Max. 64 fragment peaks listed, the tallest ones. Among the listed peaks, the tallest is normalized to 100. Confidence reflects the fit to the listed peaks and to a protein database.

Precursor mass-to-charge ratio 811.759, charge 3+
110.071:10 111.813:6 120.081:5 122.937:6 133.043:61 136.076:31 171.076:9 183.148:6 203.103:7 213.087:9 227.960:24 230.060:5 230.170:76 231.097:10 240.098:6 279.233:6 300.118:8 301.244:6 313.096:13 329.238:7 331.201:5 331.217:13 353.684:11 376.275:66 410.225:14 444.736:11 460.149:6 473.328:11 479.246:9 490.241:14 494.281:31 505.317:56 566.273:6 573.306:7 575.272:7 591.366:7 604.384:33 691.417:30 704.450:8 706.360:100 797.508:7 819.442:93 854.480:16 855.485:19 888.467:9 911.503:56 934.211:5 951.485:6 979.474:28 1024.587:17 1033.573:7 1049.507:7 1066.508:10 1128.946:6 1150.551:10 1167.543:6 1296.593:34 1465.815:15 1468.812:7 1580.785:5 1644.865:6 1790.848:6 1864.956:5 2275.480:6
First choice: (tmt)-TYPDIC(cam)STEIIGYSVEK(tmt) (0.99)
Modifications: a TMT 6/10/11-plex tag on the N-terminus, carbamidomethylation on C6 and a TMT 6/10/11-plex tag on K17
Calculated monoisotopic mass: 2432.2551 Da
Share of listed intensity explained: 69%
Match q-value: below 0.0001
Taxon: Drosophila melanogaster
Observed mass: 2432.255 Da
What each peak is:
110.071 10 ?
111.813 6 ?
120.081 5 ?
122.937 6 ?
133.043 61 imm. C(cam)
136.076 31 imm. Y
171.076 9 ?
183.148 6 ?
203.103 7 internal TE-CO
213.087 9 internal PD
227.960 24 ?
230.060 5 ?
230.170 76 intact tag
231.097 10 internal TE
240.098 6 ?
279.233 6 ?
300.118 8 ?
301.244 6 ?
313.096 13 ?
329.238 7 ?
331.201 5 ?
331.217 13 b_1
353.684 11 ?
376.275 66 y_1
410.225 14 ?
444.736 11 ?
460.149 6 ?
473.328 11 ?
479.246 9 ?
490.241 14 ?
494.281 31 b_2
505.317 56 y_2
566.273 6 ?
573.306 7 ?
575.272 7 ?
591.366 7 ?
604.384 33 y_3
691.417 30 y_4
704.450 8 ?
706.360 100 b_4
797.508 7 ?
819.442 93 b_5
854.480 16 y_5
855.485 19 ?
888.467 9 ?
911.503 56 y_6
934.211 5 ?
951.485 6 a_6
979.474 28 b_6
1024.587 17 y_7
1033.573 7 ?
1049.507 7 ?
1066.508 10 b_7
1128.946 6 ?
1150.551 10 ?
1167.543 6 b_8
1296.593 34 b_9
1465.815 15 ?
1468.812 7 ?
1580.785 5 ?
1644.865 6 ?
1790.848 6 ?
1864.956 5 ?
2275.480 6 ?

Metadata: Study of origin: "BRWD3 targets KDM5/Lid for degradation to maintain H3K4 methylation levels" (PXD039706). Material from Drosophila melanogaster was analysed. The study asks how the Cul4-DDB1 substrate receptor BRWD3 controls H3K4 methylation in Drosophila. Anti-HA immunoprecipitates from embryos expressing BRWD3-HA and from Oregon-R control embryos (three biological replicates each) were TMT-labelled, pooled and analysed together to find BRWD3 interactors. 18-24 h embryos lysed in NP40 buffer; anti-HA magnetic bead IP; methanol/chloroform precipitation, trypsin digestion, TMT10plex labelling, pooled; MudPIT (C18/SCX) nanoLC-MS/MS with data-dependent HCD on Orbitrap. Sample details: material: embryos; time: 18-24 h after egg laying; extract: anti-HA immunoprecipitation; mixed conditions: BRWD3-HA IP and Oregon-R control IP, 3 replicates each. Proteins were subjected to digestion with trypsin. Setup: Orbitrap Fusion, HCD.